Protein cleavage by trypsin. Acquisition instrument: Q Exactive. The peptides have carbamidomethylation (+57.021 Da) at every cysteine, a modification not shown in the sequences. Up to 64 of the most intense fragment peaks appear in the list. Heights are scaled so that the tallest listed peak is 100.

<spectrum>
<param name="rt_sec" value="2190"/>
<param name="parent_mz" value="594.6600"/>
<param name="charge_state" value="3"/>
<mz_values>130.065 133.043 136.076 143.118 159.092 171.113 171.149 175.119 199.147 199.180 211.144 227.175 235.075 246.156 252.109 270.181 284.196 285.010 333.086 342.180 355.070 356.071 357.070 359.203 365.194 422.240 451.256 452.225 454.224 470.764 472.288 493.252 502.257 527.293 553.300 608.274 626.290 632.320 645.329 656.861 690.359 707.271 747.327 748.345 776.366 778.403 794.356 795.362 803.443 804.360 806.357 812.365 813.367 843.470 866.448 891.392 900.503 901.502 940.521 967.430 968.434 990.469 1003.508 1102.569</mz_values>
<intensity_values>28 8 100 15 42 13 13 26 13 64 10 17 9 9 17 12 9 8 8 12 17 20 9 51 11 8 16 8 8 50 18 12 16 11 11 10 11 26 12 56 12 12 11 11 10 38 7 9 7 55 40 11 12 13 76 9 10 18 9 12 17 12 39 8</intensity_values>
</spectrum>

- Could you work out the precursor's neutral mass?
  1780.958 Da. Working: subtract the proton mass 1.00728 from the m/z, then multiply by 3.

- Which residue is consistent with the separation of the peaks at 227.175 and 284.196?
  The gap is 57.021, which matches glycine (G), residue mass 57.021.

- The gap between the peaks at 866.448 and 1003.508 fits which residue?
  The gap comes to 137.060. The residue that fits is histidine (H), residue mass 137.059.

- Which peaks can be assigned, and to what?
  175.119 (y1 +R); 359.203 (y3 +SP); 527.293 (y5 +PA); 866.448 (y8 +PNQ); 1003.508 (y9 +H); 502.257 (y9++); 1102.569 (y10 +V); 656.861 (y12++ +PL); 778.403 (y15++ +GAD); 227.175 (b2 +LL); 284.196 (b3 +G); 342.180 (y3-NH3); 493.252 (y9-H2O++); 199.180 (a2)

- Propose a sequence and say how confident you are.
  LLGADPLVHPNQPASPR [confident]
Likely also present: GGHLSSSWYGDCLPSR, 3+, precursor 593.60. Ions: 252.109 (b3); 365.194 (b4); 452.225 (b5); 472.288 (y4); 626.290 (b7); 632.320 (y5); 812.365 (b8); 967.430 (y8)